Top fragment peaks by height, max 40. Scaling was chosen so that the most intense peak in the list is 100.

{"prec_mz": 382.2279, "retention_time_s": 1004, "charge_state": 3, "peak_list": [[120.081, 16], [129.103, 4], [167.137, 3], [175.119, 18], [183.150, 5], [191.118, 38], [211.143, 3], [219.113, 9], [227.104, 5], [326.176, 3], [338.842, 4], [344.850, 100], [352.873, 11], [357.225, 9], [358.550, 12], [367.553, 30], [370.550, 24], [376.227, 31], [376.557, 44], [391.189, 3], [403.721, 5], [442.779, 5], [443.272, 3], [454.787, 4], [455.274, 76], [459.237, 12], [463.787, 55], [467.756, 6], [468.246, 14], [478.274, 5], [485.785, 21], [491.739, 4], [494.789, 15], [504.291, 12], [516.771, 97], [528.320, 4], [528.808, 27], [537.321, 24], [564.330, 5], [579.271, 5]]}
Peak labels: y1 175.119, y6++ 357.225, y8++ 463.787, y9++ 537.321, y9+++ 358.550, b2 219.113, b9++ 485.785, y8-NH3++ 455.274, y9-NH3++ 528.808, a2 191.118, precursor-H2O+++ 376.227, precursor-NH3+++ 376.557, imm. F 120.081
Candidate: AFGRPATLRR
Confidence: 90%
Mods: none | Formula: C50H85N19O12 | Theoretical neutral mass: 1143.6625 Da

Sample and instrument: Sample details: run type: standard. Precursor fragmentation: HCD. Origin: chemical peptide synthesis.